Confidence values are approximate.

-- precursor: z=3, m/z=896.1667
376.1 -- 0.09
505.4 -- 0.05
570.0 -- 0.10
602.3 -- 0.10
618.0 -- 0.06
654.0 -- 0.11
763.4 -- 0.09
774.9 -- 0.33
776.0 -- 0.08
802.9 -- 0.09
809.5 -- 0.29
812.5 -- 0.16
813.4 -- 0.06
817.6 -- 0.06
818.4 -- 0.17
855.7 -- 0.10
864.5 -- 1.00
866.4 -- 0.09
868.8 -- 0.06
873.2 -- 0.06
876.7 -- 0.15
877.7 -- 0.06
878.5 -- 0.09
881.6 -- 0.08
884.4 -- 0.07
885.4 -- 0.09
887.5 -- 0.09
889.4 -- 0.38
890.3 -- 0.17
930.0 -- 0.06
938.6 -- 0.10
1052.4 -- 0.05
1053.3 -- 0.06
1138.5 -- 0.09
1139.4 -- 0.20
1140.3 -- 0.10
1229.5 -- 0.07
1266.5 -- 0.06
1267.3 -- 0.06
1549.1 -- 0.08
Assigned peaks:
376.1,y1 +K(tmt)
505.4,y2 +E
889.4,y6
1052.4,y7 +Y
1139.4,y8 +S
774.9,y12++
602.3,b3 +(tmt)-TRD
812.5,b5 +PI
1138.5,b8 +PTQ
654.0,b10++ +PA
818.4,b13++ +LQS
570.0,b8++ or y8++
813.4,b5 13C
1140.3,y8 13C
Hits: {"(tmt)-TRDPIPTQPALQSYPSSLEK(tmt)": 0.99}
Mods: a TMT 6/10/11-plex tag on the N-terminus and a TMT 6/10/11-plex tag on K20 | Theoretical neutral mass: 2685.4743 Da | Intensity explained: 38% | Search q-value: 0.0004 | From protein: E3 ubiquitin-protein ligase RNF31 (Rnf31, Q924T7) | Protein's organism: Mus musculus | Neutral mass: 2685.478 Da | Residues the ladder does not order: T1-D3, P4-I5, P6-Q8, P9-A10, L11-Q12, P15-L18

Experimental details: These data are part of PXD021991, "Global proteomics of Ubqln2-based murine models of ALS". The study's record names Homo sapiens and Mus musculus. The study asks how loss or mutation of the proteasome shuttle UBQLN2, linked to familial ALS/FTD, changes the proteome of mouse neural tissue. This dataset is one TMT10-plex of hippocampus from Ubqln2 knockout and wild-type littermate male mice. It was split into 12 high-pH reversed-phase fractions, each analysed by SPS-MS3. Sample details: material: hippocampus; tmt channels: Ubqln2 knockout and wild type littermates mixed; method: TMT10-plex SPS-MS3, Orbitrap Fusion; fraction: 5. The sample was digested using trypsin. Fragmented by CID. Fragment tolerance: 0.5 m/z.